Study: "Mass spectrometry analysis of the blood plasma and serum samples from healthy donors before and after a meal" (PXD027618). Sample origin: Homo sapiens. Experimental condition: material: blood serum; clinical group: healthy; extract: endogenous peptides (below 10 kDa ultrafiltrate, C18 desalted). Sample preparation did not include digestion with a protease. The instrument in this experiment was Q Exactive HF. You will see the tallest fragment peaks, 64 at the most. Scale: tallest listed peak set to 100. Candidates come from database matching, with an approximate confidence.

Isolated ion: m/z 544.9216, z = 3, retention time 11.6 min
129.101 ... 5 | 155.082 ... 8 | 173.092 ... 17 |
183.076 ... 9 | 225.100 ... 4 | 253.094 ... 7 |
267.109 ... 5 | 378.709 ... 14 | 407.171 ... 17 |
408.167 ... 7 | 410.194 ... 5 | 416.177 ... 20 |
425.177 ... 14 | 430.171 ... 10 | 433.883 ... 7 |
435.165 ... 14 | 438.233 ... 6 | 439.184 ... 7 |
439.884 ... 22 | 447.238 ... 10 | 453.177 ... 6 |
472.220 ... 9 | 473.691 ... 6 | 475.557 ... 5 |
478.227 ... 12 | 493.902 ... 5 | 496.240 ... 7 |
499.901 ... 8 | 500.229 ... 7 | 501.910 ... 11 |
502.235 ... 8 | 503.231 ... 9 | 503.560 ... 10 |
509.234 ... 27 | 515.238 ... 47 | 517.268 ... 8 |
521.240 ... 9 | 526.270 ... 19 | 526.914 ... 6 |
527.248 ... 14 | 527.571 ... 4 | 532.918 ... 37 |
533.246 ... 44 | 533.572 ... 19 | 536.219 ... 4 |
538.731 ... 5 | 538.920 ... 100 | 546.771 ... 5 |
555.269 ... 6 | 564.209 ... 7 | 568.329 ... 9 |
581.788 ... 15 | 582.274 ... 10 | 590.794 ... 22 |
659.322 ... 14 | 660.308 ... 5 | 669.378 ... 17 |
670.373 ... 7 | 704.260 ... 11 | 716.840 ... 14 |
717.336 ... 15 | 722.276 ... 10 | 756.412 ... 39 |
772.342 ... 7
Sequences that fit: {"EADHEGTHSTKRGHA": "99%"}
PTMs: none
Formula: C65H101N25O25
Precursor mass error: +1.8 ppm
Bond coverage: 9 of 14
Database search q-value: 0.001
Neutral mass: 1631.743 Da
Stretches of unproven order: G6-T7, K11-A15
Fragment annotation:
568.33 y5
669.38 y6
756.41 y7
378.71 y7++
447.24 y8++
526.27 y10++
590.79 y11++
659.32 y12++
439.88 y12+++
716.84 y13++
478.23 y13+++
501.91 y14+++
453.18 b4
438.23 y8-H2O++
517.27 y10-H2O++
581.79 y11-H2O++
582.27 y11-NH3++
183.08 b2-H2O
435.17 b4-H2O
564.21 b5-H2O
722.28 b7-H2O
430.17 b8-H2O++
473.69 b9-H2O++
173.09 a2
425.18 a4
538.92 parent-H2O+++
225.10 int(HS)
253.09 int(DH)
267.11 int(HE)
717.34 y13++ iso1